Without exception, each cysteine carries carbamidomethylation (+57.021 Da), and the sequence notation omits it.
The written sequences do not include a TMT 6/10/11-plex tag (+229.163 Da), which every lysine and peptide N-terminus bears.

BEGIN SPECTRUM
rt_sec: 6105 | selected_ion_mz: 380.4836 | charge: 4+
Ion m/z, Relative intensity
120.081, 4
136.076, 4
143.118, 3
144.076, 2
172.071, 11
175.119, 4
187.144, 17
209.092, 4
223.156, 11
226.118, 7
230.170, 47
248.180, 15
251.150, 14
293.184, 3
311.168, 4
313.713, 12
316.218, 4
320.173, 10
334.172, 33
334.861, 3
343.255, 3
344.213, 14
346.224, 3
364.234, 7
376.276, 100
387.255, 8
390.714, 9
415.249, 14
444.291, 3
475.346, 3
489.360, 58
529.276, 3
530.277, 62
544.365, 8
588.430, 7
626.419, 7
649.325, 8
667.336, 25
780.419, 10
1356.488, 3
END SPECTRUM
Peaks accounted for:
376.276 y1
489.360 y2
626.419 y3
313.713 y3²⁺
344.213 b1
415.249 b2
530.277 b3
667.336 b4
334.172 b4²⁺
780.419 b5
390.714 b5²⁺
649.325 b4-H2O
316.218 a1
387.255 a2
223.156 internal HL-CO
251.150 internal HL
364.234 internal HLL
230.170 cleaved tag
Interpretation: NADHLLHLK [99%]
Modifications: only the fixed ones
Precursor error: -2.0 ppm
Share of listed intensity explained: 78%
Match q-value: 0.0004
Source protein: U3 small nucleolar RNA-associated protein 4 homolog (UTP4, Q969X6)
Residues: 378-386

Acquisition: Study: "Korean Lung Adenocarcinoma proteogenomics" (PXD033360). Taxon: Homo sapiens. The sample: material: lung tissue; clinical group: never-smoker lung adenocarcinoma without EGFR or ALK alteration; extract: tryptic peptides, high-pH reversed-phase fraction, global proteome; fraction: 6. Proteins were digested with trypsin. Fragmentation by HCD; spectra measured on Q Exactive.